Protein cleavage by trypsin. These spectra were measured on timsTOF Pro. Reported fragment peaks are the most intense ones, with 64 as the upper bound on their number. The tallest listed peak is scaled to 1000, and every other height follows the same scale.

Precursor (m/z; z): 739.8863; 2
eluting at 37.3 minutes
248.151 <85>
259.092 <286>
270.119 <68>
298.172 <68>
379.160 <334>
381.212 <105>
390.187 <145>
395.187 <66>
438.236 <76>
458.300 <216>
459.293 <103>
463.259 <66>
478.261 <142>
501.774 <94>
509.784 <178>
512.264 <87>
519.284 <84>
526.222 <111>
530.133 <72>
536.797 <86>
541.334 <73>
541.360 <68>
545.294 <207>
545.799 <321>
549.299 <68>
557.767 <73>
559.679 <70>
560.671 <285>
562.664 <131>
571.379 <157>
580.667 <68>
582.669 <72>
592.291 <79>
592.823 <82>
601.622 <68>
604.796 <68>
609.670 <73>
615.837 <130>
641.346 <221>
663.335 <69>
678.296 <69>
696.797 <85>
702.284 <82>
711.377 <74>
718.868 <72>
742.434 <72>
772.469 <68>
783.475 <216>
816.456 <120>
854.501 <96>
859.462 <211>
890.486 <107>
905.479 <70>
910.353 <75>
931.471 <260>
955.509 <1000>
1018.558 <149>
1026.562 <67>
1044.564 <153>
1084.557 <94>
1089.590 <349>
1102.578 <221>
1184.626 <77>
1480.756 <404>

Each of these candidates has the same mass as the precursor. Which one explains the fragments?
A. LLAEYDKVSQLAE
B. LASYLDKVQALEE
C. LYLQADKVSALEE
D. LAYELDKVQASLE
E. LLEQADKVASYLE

Answer: B (LASYLDKVQALEE).

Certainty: 99%
Peak assignments: 1089.59 -> b10+ | 259.09 -> y2-H2O+ | 931.47 -> y8+ | 545.29 -> b10++ | 509.78 -> b9++ | 1044.56 -> y9+ | 1018.56 -> b9+ | 390.19 -> y3+ | 816.46 -> y7+ | 890.49 -> b8+ | 536.80 -> b10-NH3++ | 663.34 -> b6+ | 1026.56 -> y9-H2O+